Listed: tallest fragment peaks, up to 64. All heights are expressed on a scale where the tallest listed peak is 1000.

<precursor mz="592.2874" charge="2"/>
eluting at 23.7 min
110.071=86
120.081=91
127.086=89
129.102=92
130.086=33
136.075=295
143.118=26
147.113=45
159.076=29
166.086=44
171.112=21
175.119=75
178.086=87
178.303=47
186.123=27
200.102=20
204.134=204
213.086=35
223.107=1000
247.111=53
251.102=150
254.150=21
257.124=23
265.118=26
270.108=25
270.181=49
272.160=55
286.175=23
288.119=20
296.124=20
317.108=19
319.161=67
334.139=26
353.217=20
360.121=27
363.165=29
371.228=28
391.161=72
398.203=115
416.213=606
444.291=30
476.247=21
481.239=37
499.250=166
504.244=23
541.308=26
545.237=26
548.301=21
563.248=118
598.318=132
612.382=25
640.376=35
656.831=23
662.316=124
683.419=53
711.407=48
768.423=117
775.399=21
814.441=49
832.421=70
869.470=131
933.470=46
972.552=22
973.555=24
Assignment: SYTGIVM[+15.9949]PDGK (0.99)
Elemental formula: C51H82N12O18S
Monoisotopic mass: 1182.5591 Da
Error: +1.0 ppm
Explained intensity: 80%
Backbone bonds with an ion: 9 of 10
Specificity: one end was not made by the enzyme
Ions assigned: [(129.102, "y1-H2O"), (130.086, "y1-NH3"), (136.075, "imm(Y)"), (143.118, "int(GI-CO)"), (147.113, "y1"), (159.076, "int(TG)"), (171.112, "int(GI)"), (186.123, "y2-H2O"), (204.134, "y2"), (213.086, "int(PD)"), (223.107, "a2"), (247.111, "int(VM[+15.9949])"), (251.102, "b2"), (254.150, "int(TGI-H2O)"), (265.118, "int(YT)"), (270.108, "int(PDG)"), (270.181, "int(GIV)"), (272.160, "int(TGI)"), (319.161, "y3"), (334.139, "b3-H2O"), (360.121, "int(M[+15.9949]PD)"), (371.228, "int(TGIV)"), (391.161, "b4-H2O"), (398.203, "y4-H2O"), (416.213, "y4"), (499.250, "y5-CH4SO"), (504.244, "b5-H2O"), (545.237, "y5-H2O"), (563.248, "y5"), (598.318, "y6-CH4SO"), (662.316, "y6"), (711.407, "y7-CH4SO"), (768.423, "y8-CH4SO"), (775.399, "y7"), (832.421, "y8"), (869.470, "y9-CH4SO"), (933.470, "y9")]

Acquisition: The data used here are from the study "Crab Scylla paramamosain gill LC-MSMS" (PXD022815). The sample originates from Scylla paramamosain. Digest: trypsin. Peptides were fragmented with HCD and the spectra were recorded on Orbitrap Fusion Lumos.